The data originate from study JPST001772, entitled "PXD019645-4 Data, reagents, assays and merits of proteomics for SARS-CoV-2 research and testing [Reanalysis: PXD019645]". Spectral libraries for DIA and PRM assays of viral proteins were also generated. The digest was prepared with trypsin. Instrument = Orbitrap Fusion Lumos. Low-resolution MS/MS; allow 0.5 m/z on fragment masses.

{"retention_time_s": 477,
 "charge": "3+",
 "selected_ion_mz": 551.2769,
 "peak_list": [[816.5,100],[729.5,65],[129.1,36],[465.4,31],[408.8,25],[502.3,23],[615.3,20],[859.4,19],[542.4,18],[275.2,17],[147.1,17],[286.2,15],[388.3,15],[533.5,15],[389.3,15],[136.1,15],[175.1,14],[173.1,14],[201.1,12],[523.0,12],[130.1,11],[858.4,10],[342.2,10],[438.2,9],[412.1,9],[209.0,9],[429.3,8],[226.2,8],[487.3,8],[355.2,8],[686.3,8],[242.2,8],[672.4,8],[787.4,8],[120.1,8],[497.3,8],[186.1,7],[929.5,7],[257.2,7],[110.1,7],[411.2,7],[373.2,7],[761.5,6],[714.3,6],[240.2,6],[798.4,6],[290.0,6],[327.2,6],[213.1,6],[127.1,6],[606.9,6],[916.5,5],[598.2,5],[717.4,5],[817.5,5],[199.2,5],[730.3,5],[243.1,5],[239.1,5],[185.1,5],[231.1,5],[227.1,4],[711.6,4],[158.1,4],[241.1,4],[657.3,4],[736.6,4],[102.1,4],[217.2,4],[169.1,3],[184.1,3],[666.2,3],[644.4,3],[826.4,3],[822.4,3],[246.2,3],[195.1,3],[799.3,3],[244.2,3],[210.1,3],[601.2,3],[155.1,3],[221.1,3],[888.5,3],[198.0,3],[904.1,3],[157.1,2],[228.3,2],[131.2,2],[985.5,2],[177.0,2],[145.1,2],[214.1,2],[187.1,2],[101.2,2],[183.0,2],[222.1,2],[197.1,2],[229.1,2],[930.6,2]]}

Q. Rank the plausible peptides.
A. EEYEGKETALLVDR (99%)

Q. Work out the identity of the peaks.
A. 102.1 [a1+] | 136.1 [imm Y] | 175.1 [y1+] | 231.1 [a2+] | 465.4 [y12+++] | 502.3 [y4+] | 523.0 [y9++] | 542.4 [y10-H2O++] | 615.3 [y5+] | 686.3 [y6+] | 787.4 [y7+] | 916.5 [y8+]

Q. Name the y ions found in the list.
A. y1, y4, y5, y6, y7, y8, y9 and y12.

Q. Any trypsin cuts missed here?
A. The missed-cleavage count is 1, with no cut after K6.